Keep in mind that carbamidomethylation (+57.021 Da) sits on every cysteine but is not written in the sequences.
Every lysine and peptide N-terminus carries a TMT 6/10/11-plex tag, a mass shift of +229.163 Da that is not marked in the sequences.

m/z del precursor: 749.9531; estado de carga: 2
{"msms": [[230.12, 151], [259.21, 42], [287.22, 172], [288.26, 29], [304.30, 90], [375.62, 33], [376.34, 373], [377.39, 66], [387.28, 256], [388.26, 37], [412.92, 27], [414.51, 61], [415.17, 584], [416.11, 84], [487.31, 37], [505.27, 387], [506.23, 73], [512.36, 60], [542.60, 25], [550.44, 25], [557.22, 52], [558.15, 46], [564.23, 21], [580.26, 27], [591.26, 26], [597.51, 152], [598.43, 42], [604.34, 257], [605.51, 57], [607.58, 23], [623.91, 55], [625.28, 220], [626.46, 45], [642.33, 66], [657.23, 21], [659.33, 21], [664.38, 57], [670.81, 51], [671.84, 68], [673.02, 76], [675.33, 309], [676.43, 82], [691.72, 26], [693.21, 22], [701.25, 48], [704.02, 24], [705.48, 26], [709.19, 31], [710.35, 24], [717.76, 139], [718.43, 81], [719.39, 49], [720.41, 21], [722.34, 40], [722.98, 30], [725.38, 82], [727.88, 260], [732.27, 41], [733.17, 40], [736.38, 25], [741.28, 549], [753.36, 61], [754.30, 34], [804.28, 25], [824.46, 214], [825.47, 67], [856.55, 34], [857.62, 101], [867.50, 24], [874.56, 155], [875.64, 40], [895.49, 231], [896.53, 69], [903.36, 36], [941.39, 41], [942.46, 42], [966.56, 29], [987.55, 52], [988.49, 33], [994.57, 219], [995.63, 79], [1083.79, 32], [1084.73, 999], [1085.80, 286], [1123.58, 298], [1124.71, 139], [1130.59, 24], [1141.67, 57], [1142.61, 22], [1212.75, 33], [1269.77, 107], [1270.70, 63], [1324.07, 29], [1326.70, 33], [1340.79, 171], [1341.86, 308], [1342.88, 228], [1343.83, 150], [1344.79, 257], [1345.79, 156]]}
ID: GQPLQAAVEK
Certainty: 0.99
Close rivals: n/a
Modifications: only the fixed ones; Precursor error: -0.3 ppm; Cleavages seen: 9 of 9; Protein: Glutamate-rich protein 5 (ERICH5, Q6P6B1); Residues: 158-167; Taxon: Homo sapiens; Observed mass: 1497.892 Da; Order taken from the database: none
Peak identities: 376.34 (y1); 505.27 (y2); 604.34 (y3); 675.33 (y4); 874.56 (y6); 987.55 (y7); 1084.73 (y8); 1212.75 (y9); 287.22 (b1); 415.17 (b2); 512.36 (b3); 625.28 (b4); 753.36 (b5); 824.46 (b6); 895.49 (b7); 994.57 (b8); 1123.58 (b9); 487.31 (y2-18); 856.55 (y6-18); 736.38 (b5-17); 259.21 (a1); 387.28 (a2); 725.38 (a5); 741.28 (p-18^2); 377.39 (y1+i); 416.11 (b2+i); 506.23 (y2+i); 605.51 (y3+i); 626.46 (b4+i); 676.43 (y4+i); 754.30 (b5+i); 825.47 (b6+i); 875.64 (y6+i); 896.53 (b7+i); 988.49 (y7+i); 995.63 (b8+i); 1085.80 (y8+i); 1124.71 (b9+i)

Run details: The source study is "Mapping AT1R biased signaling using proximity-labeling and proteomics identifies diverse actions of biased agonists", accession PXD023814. The biological material was derived from Homo sapiens. The study maps proteins near the angiotensin II type 1 receptor (AT1R) after stimulation with six ligands of different bias (full agonist, partial agonist, G protein-biased and beta-arrestin-biased agonists) at 90 s, 10 min and 60 min, using APEX peroxidase proximity labeling in receptor-overexpressing cells. Biotinylated proteins were enriched and quantified by multiplexed TMT proteomics, with four independent experiments per time point. Conditions of this sample: material: cells (streptavidin-enriched proximity-labeled proteins); genotype: doxycycline-inducible AT1R-APEX overexpression; extract: biotin-streptavidin enrichment; method: TMT multiplexed labeling, Orbitrap. Digestion: trypsin. How were the ions fragmented? By CID. Fragment masses are of low resolution, good to about 0.5 m/z.